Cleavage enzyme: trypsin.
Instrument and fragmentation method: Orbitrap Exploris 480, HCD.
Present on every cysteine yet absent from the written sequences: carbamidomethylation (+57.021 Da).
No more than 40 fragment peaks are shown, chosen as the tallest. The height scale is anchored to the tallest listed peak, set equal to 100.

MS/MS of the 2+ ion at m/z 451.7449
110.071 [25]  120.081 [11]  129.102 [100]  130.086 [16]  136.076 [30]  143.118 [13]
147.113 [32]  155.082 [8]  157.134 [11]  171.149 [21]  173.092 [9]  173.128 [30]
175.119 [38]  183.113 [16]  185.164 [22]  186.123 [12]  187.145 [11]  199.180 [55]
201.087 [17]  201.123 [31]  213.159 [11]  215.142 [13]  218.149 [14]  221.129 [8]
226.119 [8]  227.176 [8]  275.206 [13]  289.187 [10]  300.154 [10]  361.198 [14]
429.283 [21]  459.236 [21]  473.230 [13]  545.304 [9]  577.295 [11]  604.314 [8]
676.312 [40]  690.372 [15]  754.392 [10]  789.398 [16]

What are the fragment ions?
147.113 (y1 +K); 218.149 (y2 +A); 289.187 (y3 +A); 676.312 (y6 +EEE); 789.398 (y7 +I); 227.176 (b2 +LI); 129.102 (y1-H2O); 130.086 (y1-NH3); 201.123 (y2-NH3); 199.180 (a2)

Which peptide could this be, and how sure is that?
LIEEEAAK
How sure: 0.99

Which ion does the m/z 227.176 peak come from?
What appears at m/z 227.176 is b2, namely the first 2 residues (LI), charge 1+.

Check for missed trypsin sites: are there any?
No site was missed.